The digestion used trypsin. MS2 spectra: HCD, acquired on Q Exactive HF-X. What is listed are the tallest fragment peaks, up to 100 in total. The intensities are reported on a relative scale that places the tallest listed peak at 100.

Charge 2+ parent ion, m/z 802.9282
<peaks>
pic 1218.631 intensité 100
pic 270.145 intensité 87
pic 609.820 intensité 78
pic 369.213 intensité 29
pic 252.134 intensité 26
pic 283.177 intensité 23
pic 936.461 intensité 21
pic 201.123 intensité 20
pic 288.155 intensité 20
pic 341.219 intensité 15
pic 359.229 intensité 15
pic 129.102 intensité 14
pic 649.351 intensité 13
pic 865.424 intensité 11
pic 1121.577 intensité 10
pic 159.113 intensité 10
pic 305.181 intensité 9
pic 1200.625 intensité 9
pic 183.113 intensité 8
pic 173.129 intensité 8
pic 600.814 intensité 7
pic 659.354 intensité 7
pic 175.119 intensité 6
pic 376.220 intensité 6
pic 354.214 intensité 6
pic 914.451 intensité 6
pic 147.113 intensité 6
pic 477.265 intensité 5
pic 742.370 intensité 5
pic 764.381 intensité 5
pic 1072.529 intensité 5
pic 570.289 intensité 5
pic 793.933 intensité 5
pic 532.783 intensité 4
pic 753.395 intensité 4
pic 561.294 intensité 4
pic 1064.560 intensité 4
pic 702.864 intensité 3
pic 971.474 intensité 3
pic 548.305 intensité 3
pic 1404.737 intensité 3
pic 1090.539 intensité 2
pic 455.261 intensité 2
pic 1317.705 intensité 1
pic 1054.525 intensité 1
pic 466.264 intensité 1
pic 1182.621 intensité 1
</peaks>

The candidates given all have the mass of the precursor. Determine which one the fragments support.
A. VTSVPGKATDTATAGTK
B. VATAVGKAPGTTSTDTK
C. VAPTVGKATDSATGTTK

VTSVPGKATDTATAGTK, option A. Matched b and y ions per candidate: 22 for A, 3 for B and 3 for C.

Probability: 99%
Annotation: 1218.631 -> y13 | 270.145 -> b3-H2O | 609.820 -> y13++ | 369.213 -> b4-H2O | 283.177 -> int. PGK | 936.461 -> y10 | 201.123 -> b2 | 288.155 -> b3 | 129.102 -> y1-H2O | 649.351 -> y7 | 865.424 -> y9 | 1121.577 -> y12 | 305.181 -> y3 | 1200.625 -> y13-H2O | 183.113 -> b2-H2O | 173.129 -> a2 | 600.814 -> y13-H2O++ | 659.354 -> y14++ | 376.220 -> y4 | 354.214 -> int. PGKA | 147.113 -> y1 | 477.265 -> y5 | 764.381 -> y8 | 570.289 -> int. PGKATD | 532.783 -> y11++ | 753.395 -> y16++ | 561.294 -> y12++ | 1064.560 -> y11 | 702.864 -> y15++ | 548.305 -> y6 | 1404.737 -> y15 | 455.261 -> int. PGKAT | 1317.705 -> y14 | 466.264 -> b5-H2O